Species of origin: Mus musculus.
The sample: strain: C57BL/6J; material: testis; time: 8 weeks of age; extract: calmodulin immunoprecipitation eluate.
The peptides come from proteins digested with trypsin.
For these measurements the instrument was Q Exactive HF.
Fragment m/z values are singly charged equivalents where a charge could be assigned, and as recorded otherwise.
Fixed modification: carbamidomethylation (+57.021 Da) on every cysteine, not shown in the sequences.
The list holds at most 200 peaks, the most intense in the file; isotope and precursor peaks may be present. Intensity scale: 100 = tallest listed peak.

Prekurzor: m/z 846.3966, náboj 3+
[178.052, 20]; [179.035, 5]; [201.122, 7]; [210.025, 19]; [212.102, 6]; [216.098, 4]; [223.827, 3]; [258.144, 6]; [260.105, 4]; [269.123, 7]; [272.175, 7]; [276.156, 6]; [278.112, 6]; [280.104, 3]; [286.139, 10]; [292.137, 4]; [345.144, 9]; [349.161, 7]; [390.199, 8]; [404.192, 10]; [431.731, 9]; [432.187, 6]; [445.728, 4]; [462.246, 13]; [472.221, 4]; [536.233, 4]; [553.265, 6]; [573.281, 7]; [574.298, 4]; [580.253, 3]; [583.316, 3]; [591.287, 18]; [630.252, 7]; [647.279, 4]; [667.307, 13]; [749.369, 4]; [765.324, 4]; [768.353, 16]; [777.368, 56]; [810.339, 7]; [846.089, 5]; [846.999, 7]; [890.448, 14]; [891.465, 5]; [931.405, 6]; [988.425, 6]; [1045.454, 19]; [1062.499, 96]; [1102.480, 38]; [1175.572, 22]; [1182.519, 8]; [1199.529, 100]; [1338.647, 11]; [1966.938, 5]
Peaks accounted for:
276.156 y2 +EK
390.199 y3 +N
553.265 y4 +Y
667.307 y5 +N
768.353 y6 +T
931.405 y7 +Y
988.425 y8 +G
1045.454 y9 +G
1102.480 y10 +G
1199.529 y11 +P
292.137 b3 +PGH
349.161 b4 +G
462.246 b5 +L
591.287 b6 +E
777.368 b7 +W
890.448 b8 +I
445.728 b8++
1062.499 b10 +GD
1175.572 b11 +I
1338.647 b12 +Y
258.144 y2-H2O
536.233 y4-NH3
1182.519 y11-NH3
573.281 b6-H2O
749.369 a7
212.102 int PGG
216.098 int TN
269.123 int PGGG
278.112 int NY
286.139 int IGD
432.187 int PGGGY
472.221 int WIGD
Sequences that fit:
1) PGHGLEWIGDIYPGGGYTNYNEK | 99%
Mass error: +0.8 ppm
Intensity explained: 78%
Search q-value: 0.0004
Neutral mass: 2536.168 Da
Residues the ladder does not order: P1-H3, G9-D10, E22-K23